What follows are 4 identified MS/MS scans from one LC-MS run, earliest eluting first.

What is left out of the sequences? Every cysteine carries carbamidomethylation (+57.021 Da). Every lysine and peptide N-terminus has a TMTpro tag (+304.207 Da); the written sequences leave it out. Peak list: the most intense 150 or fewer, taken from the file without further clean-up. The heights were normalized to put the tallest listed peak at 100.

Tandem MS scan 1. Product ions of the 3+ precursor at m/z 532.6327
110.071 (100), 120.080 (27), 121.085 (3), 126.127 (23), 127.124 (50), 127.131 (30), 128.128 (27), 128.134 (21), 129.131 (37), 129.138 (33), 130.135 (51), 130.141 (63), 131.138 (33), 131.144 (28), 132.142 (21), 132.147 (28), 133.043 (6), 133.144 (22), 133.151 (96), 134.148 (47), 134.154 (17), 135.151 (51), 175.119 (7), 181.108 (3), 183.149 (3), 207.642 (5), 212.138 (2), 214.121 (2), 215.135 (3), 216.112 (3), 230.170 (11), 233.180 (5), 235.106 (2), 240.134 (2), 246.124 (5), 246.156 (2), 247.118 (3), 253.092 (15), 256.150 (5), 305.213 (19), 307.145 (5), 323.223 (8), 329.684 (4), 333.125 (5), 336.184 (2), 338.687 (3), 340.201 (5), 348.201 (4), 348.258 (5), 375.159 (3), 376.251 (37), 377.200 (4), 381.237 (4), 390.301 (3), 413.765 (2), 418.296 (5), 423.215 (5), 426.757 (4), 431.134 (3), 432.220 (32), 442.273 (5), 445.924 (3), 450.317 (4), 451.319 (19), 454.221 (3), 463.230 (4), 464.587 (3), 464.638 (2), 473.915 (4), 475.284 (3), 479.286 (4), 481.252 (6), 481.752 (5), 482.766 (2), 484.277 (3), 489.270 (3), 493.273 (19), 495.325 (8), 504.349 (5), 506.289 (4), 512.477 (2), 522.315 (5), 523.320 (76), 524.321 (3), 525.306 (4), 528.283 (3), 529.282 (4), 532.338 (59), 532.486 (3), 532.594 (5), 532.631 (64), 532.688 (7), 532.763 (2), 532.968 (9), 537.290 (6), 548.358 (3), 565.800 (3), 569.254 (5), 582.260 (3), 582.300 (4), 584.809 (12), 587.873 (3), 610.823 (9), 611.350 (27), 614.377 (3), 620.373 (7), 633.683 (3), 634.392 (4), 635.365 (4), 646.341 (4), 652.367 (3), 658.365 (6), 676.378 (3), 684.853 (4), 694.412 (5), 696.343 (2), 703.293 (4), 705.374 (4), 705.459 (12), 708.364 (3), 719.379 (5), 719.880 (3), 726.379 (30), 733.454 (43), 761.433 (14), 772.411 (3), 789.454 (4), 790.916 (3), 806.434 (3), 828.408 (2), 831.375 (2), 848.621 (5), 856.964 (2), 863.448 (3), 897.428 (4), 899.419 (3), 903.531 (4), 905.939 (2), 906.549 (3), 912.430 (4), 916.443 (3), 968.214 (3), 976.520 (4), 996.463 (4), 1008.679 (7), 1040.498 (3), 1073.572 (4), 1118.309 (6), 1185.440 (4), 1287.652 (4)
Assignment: AFPLHDCK, almost certain, 99%
From protein: Anoctamin-6 (ANO6, Q4KMQ2)
Specificity: one end was not made by the enzyme
Order taken from the database: none
Marked peaks:
- immonium H, 110.071
- tag reporter, 133.151
- b2, 523.320
- parent+++, 532.631
- tag reporter, 130.141
- tag reporter, 130.135
- tag reporter, 135.151
- tag reporter, 127.124
- tag reporter, 134.148
- b4, 733.454
- b1, 376.251
- tag reporter, 129.131
- tag reporter, 129.138
- tag reporter, 131.138
- y4++, 432.220
- y3, 726.379
- tag reporter, 127.131
- tag reporter, 132.147
- tag reporter, 131.144
- immonium F, 120.080
- tag reporter, 128.128
- y2, 611.350
- tag reporter, 126.127
- tag reporter, 133.144
- tag reporter, 128.134
- tag reporter, 132.142
- y1, 451.319
- whole tag, 305.213
- b6++, 493.273
- tag reporter, 134.154
- int(HD), 253.092
- a4, 705.459
- parent+++ iso1, 532.968
- y7++, 610.823
- a2, 495.325
- b3, 620.373
- y6++, 537.290
- immonium C(cam), 133.043
- y4-H2O++, 423.215
- a1, 348.258
- int(PLHD), 463.230
- b5-H2O++, 426.757
- y6, 1073.572
- int(PLH), 348.201
- y5, 976.520
- immonium F iso1, 121.085
- y3-H2O, 708.364
- b2 iso1, 524.321
- y6-H2O++, 528.283

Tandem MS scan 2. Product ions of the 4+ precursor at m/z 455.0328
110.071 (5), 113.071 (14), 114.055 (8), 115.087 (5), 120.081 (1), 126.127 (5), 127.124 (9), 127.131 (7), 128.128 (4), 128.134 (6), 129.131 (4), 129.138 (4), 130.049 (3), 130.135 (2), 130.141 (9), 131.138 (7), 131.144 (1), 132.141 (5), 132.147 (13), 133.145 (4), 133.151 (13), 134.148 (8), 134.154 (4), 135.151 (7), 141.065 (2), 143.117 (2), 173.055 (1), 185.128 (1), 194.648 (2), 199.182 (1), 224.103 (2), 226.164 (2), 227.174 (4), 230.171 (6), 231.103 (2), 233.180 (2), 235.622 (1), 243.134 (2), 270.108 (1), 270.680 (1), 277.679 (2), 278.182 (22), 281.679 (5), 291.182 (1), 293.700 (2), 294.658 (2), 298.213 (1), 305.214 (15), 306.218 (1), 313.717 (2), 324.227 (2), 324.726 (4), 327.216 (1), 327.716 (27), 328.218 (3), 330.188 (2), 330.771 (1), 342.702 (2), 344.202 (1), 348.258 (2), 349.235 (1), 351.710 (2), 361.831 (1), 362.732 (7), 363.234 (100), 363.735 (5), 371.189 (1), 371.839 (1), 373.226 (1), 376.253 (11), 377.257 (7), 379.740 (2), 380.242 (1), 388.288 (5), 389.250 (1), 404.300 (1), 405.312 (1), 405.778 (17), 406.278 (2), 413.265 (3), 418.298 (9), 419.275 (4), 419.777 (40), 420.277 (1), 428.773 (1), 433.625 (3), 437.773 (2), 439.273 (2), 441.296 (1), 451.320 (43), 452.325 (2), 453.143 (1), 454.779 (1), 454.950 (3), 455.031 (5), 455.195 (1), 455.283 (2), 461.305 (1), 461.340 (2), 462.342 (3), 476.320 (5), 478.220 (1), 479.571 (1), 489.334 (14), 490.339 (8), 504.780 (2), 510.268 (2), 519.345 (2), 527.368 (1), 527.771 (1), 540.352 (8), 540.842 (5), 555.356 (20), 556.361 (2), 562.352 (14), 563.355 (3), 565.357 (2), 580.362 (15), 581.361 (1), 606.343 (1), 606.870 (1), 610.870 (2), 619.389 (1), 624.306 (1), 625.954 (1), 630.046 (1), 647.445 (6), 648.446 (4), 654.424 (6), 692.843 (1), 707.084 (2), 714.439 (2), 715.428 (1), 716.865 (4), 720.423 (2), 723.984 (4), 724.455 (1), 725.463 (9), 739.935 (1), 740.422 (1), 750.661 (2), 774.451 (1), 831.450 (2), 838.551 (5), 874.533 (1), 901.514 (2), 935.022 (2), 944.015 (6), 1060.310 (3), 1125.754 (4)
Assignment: LHVAILEREK via the M+1 peak, highly likely, 90%
From protein: Plectin (PLEC, Q15149)
Order taken from the database: none
Marked peaks:
- b4++, 363.234
- y1, 451.320
- b5++, 419.777
- b3++, 327.716
- b2++, 278.182
- b2, 555.356
- whole tag, 305.214
- y2, 580.362
- y2-H2O, 562.352
- tag reporter, 133.151
- tag reporter, 132.147
- b1, 418.298
- tag reporter, 127.124
- tag reporter, 130.141
- b4, 725.463
- tag reporter, 134.148
- tag reporter, 127.131
- tag reporter, 135.151
- tag reporter, 131.138
- b3, 654.424
- tag reporter, 128.134
- immonium H, 110.071
- y2-H2O++, 281.679
- tag reporter, 132.141
- tag reporter, 126.127
- b5, 838.551
- b4++ iso1, 363.735
- b7++, 540.842
- b6++, 476.320
- tag reporter, 134.154
- tag reporter, 129.138
- int(IL), 227.174
- tag reporter, 128.128
- tag reporter, 129.131
- tag reporter, 133.145
- y2-H2O iso1, 563.355
- b3++ iso1, 328.218
- b2 iso1, 556.361
- tag reporter, 130.135
- y1++, 226.164
- int(LE), 243.134
- y1 iso1, 452.325
- b5++ iso1, 420.277
- whole tag iso1, 306.218
- tag reporter, 131.144
- int(AIL), 298.213
- y2 iso1, 581.361
- int(AI), 185.128
- int(IL-CO), 199.182

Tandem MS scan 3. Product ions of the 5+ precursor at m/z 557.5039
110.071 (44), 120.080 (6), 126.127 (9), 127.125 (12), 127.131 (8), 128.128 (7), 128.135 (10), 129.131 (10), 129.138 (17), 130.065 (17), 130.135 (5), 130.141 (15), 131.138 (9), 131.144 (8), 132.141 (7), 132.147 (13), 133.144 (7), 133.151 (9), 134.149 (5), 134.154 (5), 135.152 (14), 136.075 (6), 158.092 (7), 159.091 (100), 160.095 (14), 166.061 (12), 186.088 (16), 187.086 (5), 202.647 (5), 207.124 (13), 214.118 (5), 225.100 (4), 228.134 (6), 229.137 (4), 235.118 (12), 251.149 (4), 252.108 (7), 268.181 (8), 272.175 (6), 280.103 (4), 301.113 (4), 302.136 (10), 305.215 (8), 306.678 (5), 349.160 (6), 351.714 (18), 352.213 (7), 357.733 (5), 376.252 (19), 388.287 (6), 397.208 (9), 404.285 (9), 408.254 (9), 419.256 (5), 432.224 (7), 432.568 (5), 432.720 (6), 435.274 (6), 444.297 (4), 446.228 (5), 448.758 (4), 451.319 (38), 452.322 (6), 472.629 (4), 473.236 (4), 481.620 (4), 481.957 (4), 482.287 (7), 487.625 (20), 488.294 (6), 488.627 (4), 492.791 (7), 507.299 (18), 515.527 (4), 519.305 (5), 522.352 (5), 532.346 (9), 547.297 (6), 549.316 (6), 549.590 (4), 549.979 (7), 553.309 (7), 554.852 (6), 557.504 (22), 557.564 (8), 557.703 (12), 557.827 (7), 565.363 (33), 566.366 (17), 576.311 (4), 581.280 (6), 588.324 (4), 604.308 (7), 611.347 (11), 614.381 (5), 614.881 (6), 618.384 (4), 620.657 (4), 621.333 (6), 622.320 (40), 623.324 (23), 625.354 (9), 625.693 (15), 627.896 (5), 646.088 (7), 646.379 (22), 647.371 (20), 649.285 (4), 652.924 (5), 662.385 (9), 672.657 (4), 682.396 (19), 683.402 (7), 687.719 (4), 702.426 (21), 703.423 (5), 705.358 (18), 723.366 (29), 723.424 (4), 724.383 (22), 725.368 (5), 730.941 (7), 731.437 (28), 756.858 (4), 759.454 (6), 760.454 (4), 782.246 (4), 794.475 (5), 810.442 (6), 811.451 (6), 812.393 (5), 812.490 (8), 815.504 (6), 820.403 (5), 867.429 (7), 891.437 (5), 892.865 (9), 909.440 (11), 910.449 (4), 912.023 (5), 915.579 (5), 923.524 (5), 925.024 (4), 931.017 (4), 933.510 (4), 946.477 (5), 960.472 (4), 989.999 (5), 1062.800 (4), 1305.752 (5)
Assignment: AMDTWLNADPHNVVVLHNK via the M+1 peak, almost certain, 98%
From protein: Tensin-1 (TNS1, Q9HBL0)
Order taken from the database: L6-D9, P10-V15
Marked peaks:
- immonium W, 159.091
- immonium H, 110.071
- b3, 622.320
- y1, 451.319
- y2, 565.363
- b4, 723.366
- y10++ iso1, 731.437
- b3 iso1, 623.324
- y3, 702.426
- y10+++, 487.625
- b1, 376.252
- b4-H2O, 705.358
- b2, 507.299
- y3++, 351.714
- y2 iso1, 566.366
- tag reporter, 129.138
- int(NA), 186.088
- y14+++ iso1, 625.693
- tag reporter, 130.141
- tag reporter, 135.152
- immonium W iso1, 160.095
- tag reporter, 132.147
- int(PH-CO), 207.124
- int(PH), 235.118
- tag reporter, 127.125
- b5, 909.440
- tag reporter, 129.131
- tag reporter, 128.135
- y14+++, 625.354
- tag reporter, 131.138
- y4++, 408.254
- tag reporter, 133.151
- tag reporter, 126.127
- tag reporter, 127.131
- tag reporter, 131.144
- whole tag, 305.215
- tag reporter, 132.141
- int(HN), 252.108
- y3++ iso1, 352.213
- y10++, 730.941
- int(NA-CO), 158.092
- tag reporter, 133.144
- b3-H2O, 604.308
- tag reporter, 128.128
- int(PHNVV), 547.297
- y4, 815.504
- y1 iso1, 452.322
- int(LN), 228.134
- int(PHN), 349.160
- y3 iso1, 703.423
- tag reporter, 134.149
- tag reporter, 130.135
- int(NV), 214.118
- tag reporter, 134.154
- b5-H2O, 891.437
- int(NAD), 301.113
- int(LH), 251.149
- b5 iso1, 910.449

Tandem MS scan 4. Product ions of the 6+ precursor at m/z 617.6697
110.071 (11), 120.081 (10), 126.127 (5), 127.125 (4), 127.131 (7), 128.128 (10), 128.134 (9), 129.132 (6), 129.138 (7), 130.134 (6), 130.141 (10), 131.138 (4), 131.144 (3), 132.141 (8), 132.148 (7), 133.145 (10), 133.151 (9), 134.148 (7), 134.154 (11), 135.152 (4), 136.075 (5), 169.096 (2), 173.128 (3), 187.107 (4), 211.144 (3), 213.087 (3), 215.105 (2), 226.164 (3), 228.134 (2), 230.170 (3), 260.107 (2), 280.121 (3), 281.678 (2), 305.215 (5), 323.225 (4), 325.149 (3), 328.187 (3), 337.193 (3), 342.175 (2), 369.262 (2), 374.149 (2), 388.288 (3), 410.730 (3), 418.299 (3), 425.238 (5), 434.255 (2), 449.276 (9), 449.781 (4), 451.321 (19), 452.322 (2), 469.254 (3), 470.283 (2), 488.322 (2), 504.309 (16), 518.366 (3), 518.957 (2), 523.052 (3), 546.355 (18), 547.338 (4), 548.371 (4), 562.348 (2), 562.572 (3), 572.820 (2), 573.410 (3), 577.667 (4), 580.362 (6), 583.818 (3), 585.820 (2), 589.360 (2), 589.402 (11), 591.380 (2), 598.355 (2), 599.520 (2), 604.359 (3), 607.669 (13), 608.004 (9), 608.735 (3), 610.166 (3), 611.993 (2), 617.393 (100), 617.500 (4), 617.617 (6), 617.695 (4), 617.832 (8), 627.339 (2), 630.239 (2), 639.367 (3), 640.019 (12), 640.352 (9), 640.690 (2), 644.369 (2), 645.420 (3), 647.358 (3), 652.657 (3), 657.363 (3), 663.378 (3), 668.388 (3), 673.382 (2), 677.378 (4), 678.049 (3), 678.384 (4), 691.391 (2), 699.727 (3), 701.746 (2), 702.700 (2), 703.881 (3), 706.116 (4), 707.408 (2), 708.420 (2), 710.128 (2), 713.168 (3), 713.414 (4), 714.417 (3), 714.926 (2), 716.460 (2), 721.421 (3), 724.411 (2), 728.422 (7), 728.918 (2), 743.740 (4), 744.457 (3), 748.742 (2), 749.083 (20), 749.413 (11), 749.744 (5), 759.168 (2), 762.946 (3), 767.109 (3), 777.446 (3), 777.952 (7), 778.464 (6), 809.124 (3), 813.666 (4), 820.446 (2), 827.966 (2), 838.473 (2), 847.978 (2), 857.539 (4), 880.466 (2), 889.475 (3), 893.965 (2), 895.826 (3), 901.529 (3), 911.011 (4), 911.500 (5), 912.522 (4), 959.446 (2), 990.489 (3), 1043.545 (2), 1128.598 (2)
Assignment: CKPVNTFVHEPLVDVQNVCFQEK via the M+1 peak, almost certain, 98%
From protein: Ribonuclease pancreatic (RNASE1, P07998)
Order taken from the database: C1-K2, P3-V4, T6-F7, H9-E10, L12-D14, V15-V18, C19-F20
Marked peaks:
- b14+++, 749.083
- y1, 451.321
- b10+++, 607.669
- b11+++, 640.019
- immonium H, 110.071
- b14+++ iso1, 749.413
- tag reporter, 134.154
- immonium F, 120.081
- tag reporter, 128.128
- tag reporter, 133.145
- tag reporter, 130.141
- b10+++ iso1, 608.004
- tag reporter, 128.134
- tag reporter, 133.151
- b2++, 449.276
- b11+++ iso1, 640.352
- tag reporter, 132.141
- b8++, 777.952
- tag reporter, 132.148
- tag reporter, 127.131
- tag reporter, 134.148
- tag reporter, 129.138
- b7++, 728.422
- y2, 580.362
- tag reporter, 129.132
- tag reporter, 130.134
- int(PLVD), 425.238
- b14+++ iso2, 749.744
- tag reporter, 126.127
- whole tag, 305.215
- b2++ iso1, 449.781
- tag reporter, 135.152
- tag reporter, 131.138
- b4++, 547.338
- tag reporter, 127.125
- b10++, 911.011
- parent^6, 617.500
- y1++, 226.164
- tag reporter, 131.144
- b18+++, 895.826
- int(LVD), 328.187
- b5++, 604.359
- y3, 708.420
- b7++ iso1, 728.918
- y4-NH3, 838.473
- int(VQN), 342.175
- y1 iso1, 452.322
- int(NVC), 374.149
- b11+++ iso2, 640.690
- y2-H2O++, 281.678
- y2-H2O, 562.348
- y3-NH3, 691.391

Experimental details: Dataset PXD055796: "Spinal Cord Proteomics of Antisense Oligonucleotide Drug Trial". Source species: Homo sapiens. Sample details: run type: fraction series; material: spinal cord tissue; extract: high-pH reversed-phase peptide fraction; fraction: 06. The digesting enzyme was trypsin. Data were collected with HCD fragmentation on Orbitrap Astral.